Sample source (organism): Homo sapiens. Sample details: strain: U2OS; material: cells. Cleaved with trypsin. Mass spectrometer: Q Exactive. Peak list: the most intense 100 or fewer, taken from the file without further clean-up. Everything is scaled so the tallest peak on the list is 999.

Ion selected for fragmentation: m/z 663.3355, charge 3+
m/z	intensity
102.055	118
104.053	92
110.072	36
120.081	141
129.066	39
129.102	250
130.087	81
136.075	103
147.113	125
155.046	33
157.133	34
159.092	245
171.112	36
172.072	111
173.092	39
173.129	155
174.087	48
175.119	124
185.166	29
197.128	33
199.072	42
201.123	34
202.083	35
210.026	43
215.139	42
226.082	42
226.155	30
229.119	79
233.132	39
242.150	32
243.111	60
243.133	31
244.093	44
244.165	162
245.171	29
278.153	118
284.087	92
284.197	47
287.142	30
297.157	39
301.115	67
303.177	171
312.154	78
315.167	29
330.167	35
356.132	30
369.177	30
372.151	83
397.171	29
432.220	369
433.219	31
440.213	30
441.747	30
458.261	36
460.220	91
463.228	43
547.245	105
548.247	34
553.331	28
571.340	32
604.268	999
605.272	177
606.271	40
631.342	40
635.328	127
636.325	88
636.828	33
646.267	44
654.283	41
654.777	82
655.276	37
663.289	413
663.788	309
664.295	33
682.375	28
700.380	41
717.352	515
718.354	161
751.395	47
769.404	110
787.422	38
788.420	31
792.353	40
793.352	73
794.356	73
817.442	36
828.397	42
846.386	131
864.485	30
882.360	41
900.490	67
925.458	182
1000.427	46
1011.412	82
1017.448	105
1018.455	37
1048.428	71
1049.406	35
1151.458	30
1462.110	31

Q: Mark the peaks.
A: a(1) = 102.055 | internal AG = 129.066 | internal LG = 171.112 | internal GN = 172.072 | internal SL-CO = 173.129 | y(1) = 175.119 | b(2)-H2O = 199.072 | internal SL = 201.123 | internal EL-CO = 215.139 | internal NE-H2O = 226.082 | internal LAG = 242.150 | internal AGN = 243.111 | internal EL = 243.133 | internal NE = 244.093 | internal GNE = 301.115 | y(3) = 303.177 | b(3)-H2O = 312.154 | b(3) = 330.167 | internal AGNE = 372.151 | y(4) = 432.220 | y(4) iso1 = 433.219 | b(8)-H2O^2 = 441.747 | b(4) = 458.261 | y(5) = 547.245 | y(5) iso1 = 548.247 | y(6) = 604.268 | y(6) iso1 = 605.272 | y(6) iso2 = 606.271 | b(6)-H2O = 682.375 | b(6) = 700.380 | y(7) = 717.352 | y(7) iso1 = 718.354 | b(7)-H2O = 769.404 | b(7) = 787.422 | b(7) iso1 = 788.420 | y(8)-H2O = 828.397 | y(8) = 846.386 | b(8) = 900.490 | y(10)-NH3 = 1000.427 | y(10) = 1017.448 | y(10) iso1 = 1018.455

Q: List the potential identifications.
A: {"ESLKELSLAGNELGDEGAR": "99%"}

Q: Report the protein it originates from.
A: Ribonuclease inhibitor (RNH1, P13489), residues 284 to 302.

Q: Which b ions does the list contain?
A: b3, b4, b6, b7 and b8.

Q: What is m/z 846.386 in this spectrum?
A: The ion observed at m/z 846.386 is y(8). It represents the last 8 residues (ELGDEGAR), charge 1+.